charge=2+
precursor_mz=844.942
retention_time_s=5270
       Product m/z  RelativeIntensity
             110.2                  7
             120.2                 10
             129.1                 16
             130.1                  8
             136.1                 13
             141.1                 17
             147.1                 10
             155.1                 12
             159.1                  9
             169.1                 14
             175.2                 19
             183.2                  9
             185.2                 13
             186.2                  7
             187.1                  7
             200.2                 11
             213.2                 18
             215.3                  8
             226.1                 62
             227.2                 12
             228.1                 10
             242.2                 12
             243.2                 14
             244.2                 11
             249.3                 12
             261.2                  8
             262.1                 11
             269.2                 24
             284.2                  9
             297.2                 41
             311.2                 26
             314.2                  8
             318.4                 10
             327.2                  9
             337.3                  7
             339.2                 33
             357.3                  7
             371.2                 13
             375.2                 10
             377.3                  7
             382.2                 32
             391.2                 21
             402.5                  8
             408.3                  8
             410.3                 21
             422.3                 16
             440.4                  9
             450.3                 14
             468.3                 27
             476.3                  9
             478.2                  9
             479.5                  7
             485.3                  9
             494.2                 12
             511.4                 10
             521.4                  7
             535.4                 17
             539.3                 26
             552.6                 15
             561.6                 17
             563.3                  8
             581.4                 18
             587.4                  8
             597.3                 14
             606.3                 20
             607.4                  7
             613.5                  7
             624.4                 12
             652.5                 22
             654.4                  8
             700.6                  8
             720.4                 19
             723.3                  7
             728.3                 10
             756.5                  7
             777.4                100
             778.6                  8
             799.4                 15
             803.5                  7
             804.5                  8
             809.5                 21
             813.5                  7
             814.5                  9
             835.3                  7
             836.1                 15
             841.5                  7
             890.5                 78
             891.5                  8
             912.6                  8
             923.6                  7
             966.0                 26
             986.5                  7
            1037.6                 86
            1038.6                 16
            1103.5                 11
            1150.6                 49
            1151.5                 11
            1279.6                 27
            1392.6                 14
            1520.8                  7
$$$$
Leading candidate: APGALELFLGNAGTAMR
How sure: 0.99
Close rivals: none in contention
PTMs: none
Formula: C74H121N21O22S
Explained intensity: 53%
Bonds covered: 15 of 16
Precursor neutral mass: 1687.869 Da
What each peak is:
* 120.2 = imm(F)
* 141.1 = a2
* 169.1 = b2
* 175.2 = y1
* 226.1 = b3
* 269.2 = a4
* 297.2 = b4
* 377.3 = y3
* 382.2 = a5
* 410.3 = b5
* 478.2 = y4
* 521.4 = b6-H2O
* 535.4 = y5
* 539.3 = b6
* 606.3 = y6
* 607.4 = y6 iso1
* 624.4 = a7
* 652.5 = b7
* 720.4 = y7
* 777.4 = y8
* 778.6 = y8 iso1
* 799.4 = b8
* 809.5 = y16^2
* 836.1 = parent-H2O^2
* 890.5 = y9
* 891.5 = y9 iso1
* 912.6 = b9
* 1037.6 = y10
* 1038.6 = y10 iso1
* 1150.6 = y11
* 1151.5 = y11 iso1
* 1279.6 = y12
* 1392.6 = y13
* 1520.8 = y15

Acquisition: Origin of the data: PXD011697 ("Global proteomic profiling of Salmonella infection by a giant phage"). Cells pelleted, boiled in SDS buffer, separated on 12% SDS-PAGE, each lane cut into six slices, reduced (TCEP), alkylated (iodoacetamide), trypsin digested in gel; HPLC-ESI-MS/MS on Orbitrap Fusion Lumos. Experimental condition: organism: Salmonella enterica serovar Typhimurium; material: cells; medium: M9CA medium with glucose. Digestion of the proteins employed trypsin. Mass spectrometer: Orbitrap Fusion Lumos. The fragment scans are low resolution (about ±0.5 m/z).